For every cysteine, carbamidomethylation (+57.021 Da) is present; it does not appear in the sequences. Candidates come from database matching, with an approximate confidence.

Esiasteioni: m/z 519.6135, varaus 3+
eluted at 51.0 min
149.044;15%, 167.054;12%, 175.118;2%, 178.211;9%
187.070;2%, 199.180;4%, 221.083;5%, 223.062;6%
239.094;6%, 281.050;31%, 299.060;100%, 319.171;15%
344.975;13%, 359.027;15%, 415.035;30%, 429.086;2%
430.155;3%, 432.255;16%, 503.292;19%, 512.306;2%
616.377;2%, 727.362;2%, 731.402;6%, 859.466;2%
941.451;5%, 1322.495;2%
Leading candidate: LLDAVDAGADLAIGSR, confident, 99%
Molecular formula: C66H113N19O24 | Precursor error: -1.2 ppm | Matched intensity: 22% | Bond coverage: 8 of 15 | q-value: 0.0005 | Organism: Mycolicibacterium smegmatis | Stretches of unproven order: L1-V5, D6-A7, G8-A9, G14-S15
Identified fragments:
y5: 503.292
y4: 432.255
y3: 319.171
y7: 731.402
b10: 941.451
a2: 199.180
y6: 616.377
y1: 175.118
y9: 859.466
b5: 512.306

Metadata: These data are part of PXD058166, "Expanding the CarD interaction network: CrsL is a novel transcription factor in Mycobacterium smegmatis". Species of origin: Mycolicibacterium smegmatis. The protein sample was treated with trypsin for digestion. Instrument: Orbitrap Fusion Lumos, HCD.